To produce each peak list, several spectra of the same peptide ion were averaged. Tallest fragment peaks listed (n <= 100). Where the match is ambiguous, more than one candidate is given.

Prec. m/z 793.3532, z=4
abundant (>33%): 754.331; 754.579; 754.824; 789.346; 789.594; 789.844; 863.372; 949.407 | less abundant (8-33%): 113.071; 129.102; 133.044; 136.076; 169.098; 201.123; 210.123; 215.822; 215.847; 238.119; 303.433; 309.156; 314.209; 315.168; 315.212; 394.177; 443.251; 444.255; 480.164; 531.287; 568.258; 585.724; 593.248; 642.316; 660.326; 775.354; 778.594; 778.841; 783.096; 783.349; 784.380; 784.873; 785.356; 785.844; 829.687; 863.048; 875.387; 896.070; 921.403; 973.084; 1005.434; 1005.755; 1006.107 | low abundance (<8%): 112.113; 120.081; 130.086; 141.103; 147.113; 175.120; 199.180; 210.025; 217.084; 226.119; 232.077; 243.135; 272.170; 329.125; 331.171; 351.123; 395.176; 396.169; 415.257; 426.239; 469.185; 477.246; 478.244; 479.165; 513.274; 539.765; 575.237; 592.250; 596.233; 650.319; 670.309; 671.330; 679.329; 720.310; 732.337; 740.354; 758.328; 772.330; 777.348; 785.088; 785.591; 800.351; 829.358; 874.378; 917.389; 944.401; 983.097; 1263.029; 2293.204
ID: RPAC[+57.0215]VTSYSC[+57.0215]RPVYFRPSC[+57.0215]TESDSC[+57.0215]K (confidence 0.90)
Molecular formula: C131H204N40O44S4
Share of listed intensity explained: 40%
Bonds covered: 11 of 25
Ions assigned:
- immonium F, 120.081
- y1-H2O, 129.102
- y1-NH3, 130.086
- immonium C(cam), 133.044
- immonium Y, 136.076
- y1, 147.113
- y3, 394.177
- y3 M+1, 395.176
- y10^2, 585.724
- y5, 596.233
- y25^4, 754.331
- y25^4 M+1, 754.579
- y25^4 M+2, 754.824
- y19^3, 800.351
- y20^3, 829.358
- y20^3 M+1, 829.687
- y21^3, 863.048
- y21^3 M+1, 863.372
- y22^3, 896.070
- y23^3, 949.407
- y24^3, 973.084
- y25^3, 1005.434
- y25^3 M+1, 1005.755
- y25^3 M+2, 1006.107

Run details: In terms of species, the sample is from Escherichia coli. Fragmentation was done with HCD.